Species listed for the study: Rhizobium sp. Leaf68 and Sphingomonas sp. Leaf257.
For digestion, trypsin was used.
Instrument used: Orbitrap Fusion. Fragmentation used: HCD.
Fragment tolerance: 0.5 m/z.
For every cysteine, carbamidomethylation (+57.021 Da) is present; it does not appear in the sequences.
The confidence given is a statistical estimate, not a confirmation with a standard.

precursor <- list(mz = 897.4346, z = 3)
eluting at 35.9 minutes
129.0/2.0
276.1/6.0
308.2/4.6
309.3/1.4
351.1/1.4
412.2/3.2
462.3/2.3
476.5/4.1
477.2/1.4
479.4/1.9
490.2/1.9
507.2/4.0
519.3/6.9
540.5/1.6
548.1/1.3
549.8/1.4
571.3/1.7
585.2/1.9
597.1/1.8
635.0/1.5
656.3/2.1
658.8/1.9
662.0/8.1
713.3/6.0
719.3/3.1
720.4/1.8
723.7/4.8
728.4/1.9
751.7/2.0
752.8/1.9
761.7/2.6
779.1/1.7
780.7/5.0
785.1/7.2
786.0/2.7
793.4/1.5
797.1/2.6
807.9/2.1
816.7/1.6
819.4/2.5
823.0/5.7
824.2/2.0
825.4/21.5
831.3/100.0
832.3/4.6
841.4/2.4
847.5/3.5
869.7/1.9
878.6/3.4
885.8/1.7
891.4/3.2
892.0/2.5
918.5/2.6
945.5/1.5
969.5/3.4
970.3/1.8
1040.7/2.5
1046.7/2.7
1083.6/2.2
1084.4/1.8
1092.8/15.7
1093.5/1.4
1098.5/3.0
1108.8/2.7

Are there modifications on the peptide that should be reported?
No, there is none to report.

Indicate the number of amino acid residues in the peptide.
Its length is 26 residues.

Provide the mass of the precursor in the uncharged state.
That works out to 2689.282 Da: (m/z − 1.00728) × 3.

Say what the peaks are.
m/z 276.1: y2
m/z 462.3: y4
m/z 507.2: b5
m/z 519.3: y5
m/z 656.3: y6
m/z 713.3: y7
m/z 723.7: y13^2
m/z 797.1: b16^2
m/z 823.0: y15^2
m/z 825.4: y24-H2O^3 or y24-NH3^3
m/z 831.3: y24^3
m/z 841.4: y8
m/z 918.5: b10
m/z 969.5: y9
m/z 970.3: y9 iso1
m/z 1046.7: b11
m/z 1083.6: y21-H2O^2
m/z 1092.8: y21^2
m/z 1098.5: y10

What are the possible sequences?
KAPPLPAGADQPTNYAEQQGHGGETR
Chance of being right: 0.99

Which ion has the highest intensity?
The ion y24^3 accounts for m/z 831.3: the last 24 residues (PPLPAGADQPTNYAEQQGHGGETR), charge 3+.

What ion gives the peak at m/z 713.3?
Peak m/z 713.3 -> y7: the last 7 residues (GHGGETR), charge 1+.